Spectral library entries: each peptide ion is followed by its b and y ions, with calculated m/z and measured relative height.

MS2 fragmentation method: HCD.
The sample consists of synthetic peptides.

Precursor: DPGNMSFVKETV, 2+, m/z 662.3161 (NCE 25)
m=118.086 i=31 y1
m=213.087 i=12 b2
m=219.134 i=23 y2
m=270.108 i=10 b3
m=348.177 i=4 y3
m=384.151 i=27 b4
m=476.271 i=100 y4
m=515.192 i=26 b5
m=553.253 i=15 b10(2+)
m=575.340 i=62 y5
m=602.224 i=6 b6
m=603.777 i=62 b11(2+)
m=604.803 i=24 y11(2+)
m=722.408 i=9 y6
m=809.440 i=38 y7
m=848.361 i=37 b8
m=940.481 i=16 y8
m=1054.524 i=9 y9
m=1105.498 i=16 b10
m=1111.545 i=12 y10
m=1206.546 i=15 b11

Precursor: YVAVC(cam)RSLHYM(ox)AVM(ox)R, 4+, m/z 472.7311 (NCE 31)
m=175.119 i=7 y1
m=263.139 i=13 b2
m=322.154 i=2 y2
m=334.176 i=1 b3
m=401.683 i=6 y6(2+)
m=421.223 i=4 y3
m=432.550 i=1 y10(3+)
m=470.212 i=6 y7(2+)
m=485.893 i=3 y11(3+)
m=492.260 i=11 y4
m=518.916 i=8 y12(3+)
m=526.754 i=1 y8(2+)
m=542.595 i=100 y13(3+)
m=543.779 i=4 b9(2+)
m=570.270 i=2 y9(2+)
m=575.618 i=34 y14(3+)
m=639.295 i=11 y5
m=648.321 i=1 y10(2+)
m=728.336 i=5 y11(2+)
m=749.376 i=2 b6
m=777.871 i=3 y12(2+)
m=802.359 i=7 y6
m=813.389 i=3 y13(2+)
m=939.418 i=1 y7

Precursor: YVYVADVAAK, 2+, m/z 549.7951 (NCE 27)
m=147.113 i=1 y1
m=218.150 i=1 y2
m=263.139 i=42 b2
m=289.187 i=4 y3
m=337.198 i=1 y7(2+)
m=388.255 i=4 y4
m=418.729 i=6 y8(2+)
m=426.202 i=9 b3
m=468.263 i=1 y9(2+)
m=503.282 i=4 y5
m=525.271 i=1 b4
m=574.320 i=26 y6
m=596.308 i=1 b5
m=673.388 i=21 y7
m=711.335 i=1 b6
m=836.451 i=100 y8
m=881.440 i=1 b8
m=935.520 i=5 y9

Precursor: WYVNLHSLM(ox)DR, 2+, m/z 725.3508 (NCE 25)
m=175.119 i=25 y1
m=290.146 i=4 y2
m=350.150 i=66 b2
m=387.682 i=4 y6(2+)
m=437.181 i=8 y3
m=444.224 i=4 y7(2+)
m=449.218 i=21 b3
m=501.245 i=29 y8(2+)
m=550.265 i=11 y4
m=550.779 i=100 y9(2+)
m=563.261 i=13 b4
m=632.311 i=44 y10(2+)
m=637.297 i=58 y5
m=638.295 i=20 b10(2+)
m=676.345 i=24 b5
m=774.356 i=97 y6
m=813.404 i=26 b6
m=887.440 i=23 y7
m=900.436 i=7 b7
m=1001.483 i=60 y8
m=1013.520 i=3 b8
m=1100.552 i=39 y9
m=1160.556 i=2 b9
m=1263.615 i=6 y10
m=1275.583 i=12 b10

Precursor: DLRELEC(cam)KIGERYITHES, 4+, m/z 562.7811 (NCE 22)
m=106.050 i=42 y1
m=229.118 i=25 b2
m=235.092 i=8 y2
m=402.203 i=8 y10(3+)
m=453.227 i=10 y7(2+)
m=498.245 i=100 y12(3+)
m=500.593 i=9 b12(3+)
m=514.262 i=9 b4
m=546.259 i=27 y9(2+)
m=578.954 i=20 y14(3+)
m=579.303 i=31 b9(2+)
m=602.801 i=41 y10(2+)
m=627.346 i=13 b5
m=666.849 i=19 y11(2+)
m=672.011 i=74 b16(3+)
m=672.335 i=91 b11(2+)
m=756.389 i=32 b6

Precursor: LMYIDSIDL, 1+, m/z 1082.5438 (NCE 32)
m=245.132 i=100 b2
m=247.129 i=6 y2
m=408.195 i=66 b3
m=521.279 i=5 b4
m=636.306 i=4 b5
m=723.338 i=4 b6